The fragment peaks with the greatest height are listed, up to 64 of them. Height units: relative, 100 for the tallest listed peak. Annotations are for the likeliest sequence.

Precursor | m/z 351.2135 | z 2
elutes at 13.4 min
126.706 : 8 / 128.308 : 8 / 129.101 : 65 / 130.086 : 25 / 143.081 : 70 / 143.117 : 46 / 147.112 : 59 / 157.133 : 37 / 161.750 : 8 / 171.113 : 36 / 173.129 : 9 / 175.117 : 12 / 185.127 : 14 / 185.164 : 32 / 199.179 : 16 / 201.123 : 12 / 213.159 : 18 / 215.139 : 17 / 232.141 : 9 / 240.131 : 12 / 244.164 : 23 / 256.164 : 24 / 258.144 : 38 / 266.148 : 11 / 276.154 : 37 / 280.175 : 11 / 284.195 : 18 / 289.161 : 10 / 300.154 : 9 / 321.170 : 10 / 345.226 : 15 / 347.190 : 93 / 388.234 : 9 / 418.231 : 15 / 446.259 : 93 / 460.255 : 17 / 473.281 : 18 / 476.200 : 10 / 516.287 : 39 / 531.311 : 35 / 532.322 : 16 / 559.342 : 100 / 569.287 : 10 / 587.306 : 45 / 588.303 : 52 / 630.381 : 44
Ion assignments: y1 +K = 147.112; y2 +E = 276.154; y3 +A = 347.190; y4 +V = 446.259; y5 +L = 559.342; y5++ = 280.175; y6 +A = 630.381; b2 +AA = 143.081; b3 +L = 256.164; y1-H2O = 129.101; y1-NH3 = 130.086; y2-H2O = 258.144; internal VA-CO = 143.117; internal AL-CO = 157.133; internal VA = 171.113; internal AL = 185.127; internal LV-CO = 185.164; internal LV = 213.159; internal ALV = 284.195; internal VAE = 300.154
Peptide call: AALVAEK
Assignment confidence: 0.98
Next best: none
Calculated mass: 700.4119 Da
Error: +0.7 ppm
Backbone bonds with an ion: 6 of 6
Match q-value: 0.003

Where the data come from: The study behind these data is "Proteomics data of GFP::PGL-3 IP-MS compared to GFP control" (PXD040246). This sample is of Caenorhabditis elegans origin. Sample details: material: embryos; treatment: heat stress (26 °C); extract: GFP-Trap immunoprecipitation. Digested with trypsin. These are HCD spectra acquired on Orbitrap Exploris 480.